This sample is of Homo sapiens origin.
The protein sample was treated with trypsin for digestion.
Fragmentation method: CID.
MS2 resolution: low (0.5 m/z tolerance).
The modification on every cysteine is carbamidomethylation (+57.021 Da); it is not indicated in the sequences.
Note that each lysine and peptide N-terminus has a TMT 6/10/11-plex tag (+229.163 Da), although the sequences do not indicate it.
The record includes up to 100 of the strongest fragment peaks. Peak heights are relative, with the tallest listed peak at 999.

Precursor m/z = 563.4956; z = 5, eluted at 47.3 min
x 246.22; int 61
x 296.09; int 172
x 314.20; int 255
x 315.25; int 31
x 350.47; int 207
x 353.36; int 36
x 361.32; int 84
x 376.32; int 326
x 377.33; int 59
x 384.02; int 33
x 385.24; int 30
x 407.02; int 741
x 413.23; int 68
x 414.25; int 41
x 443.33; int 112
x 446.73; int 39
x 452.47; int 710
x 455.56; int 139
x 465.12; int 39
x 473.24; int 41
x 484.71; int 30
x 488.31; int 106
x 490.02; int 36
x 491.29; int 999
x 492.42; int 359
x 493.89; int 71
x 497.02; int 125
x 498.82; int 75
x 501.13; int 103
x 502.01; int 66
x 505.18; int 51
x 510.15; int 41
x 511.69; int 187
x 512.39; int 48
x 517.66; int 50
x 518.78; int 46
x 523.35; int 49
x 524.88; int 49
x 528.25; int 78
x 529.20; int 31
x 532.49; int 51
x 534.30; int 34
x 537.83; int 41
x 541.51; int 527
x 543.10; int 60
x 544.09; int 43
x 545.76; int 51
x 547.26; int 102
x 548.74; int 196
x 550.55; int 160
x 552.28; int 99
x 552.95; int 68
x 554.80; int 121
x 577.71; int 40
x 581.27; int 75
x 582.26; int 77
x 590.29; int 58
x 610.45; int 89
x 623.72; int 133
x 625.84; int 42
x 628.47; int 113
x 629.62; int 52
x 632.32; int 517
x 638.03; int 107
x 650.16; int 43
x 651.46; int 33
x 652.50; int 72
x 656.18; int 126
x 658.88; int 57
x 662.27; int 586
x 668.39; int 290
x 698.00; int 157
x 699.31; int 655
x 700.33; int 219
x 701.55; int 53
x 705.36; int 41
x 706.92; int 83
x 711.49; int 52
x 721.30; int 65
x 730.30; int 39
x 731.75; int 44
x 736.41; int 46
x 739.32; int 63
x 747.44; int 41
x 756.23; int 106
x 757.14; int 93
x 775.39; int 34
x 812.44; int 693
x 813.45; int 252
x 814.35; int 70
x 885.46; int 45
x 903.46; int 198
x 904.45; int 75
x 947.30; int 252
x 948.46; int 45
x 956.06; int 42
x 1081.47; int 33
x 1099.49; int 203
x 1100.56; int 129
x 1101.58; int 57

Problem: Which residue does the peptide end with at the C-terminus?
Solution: Residue: lysine (K).

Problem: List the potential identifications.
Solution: AIVDALPPPCESACTVPTDVDK (prob. 0.99)

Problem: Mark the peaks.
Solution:
y1: 376.32
y1 13C: 377.33
y6^2+: 452.47
y2-H2O: 473.24
y2: 491.29
y2 13C: 492.42
y8^2+ or b9^2+: 552.28
y3: 590.29
b4: 628.47
b4 13C: 629.62
y9^2+ or b10^2+: 632.32
b5: 699.31
b5 13C: 700.33
y4: 705.36
b6: 812.44
b6 13C: 813.45
y6-H2O: 885.46
y6: 903.46

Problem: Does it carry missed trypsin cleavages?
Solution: Missed sites: 0.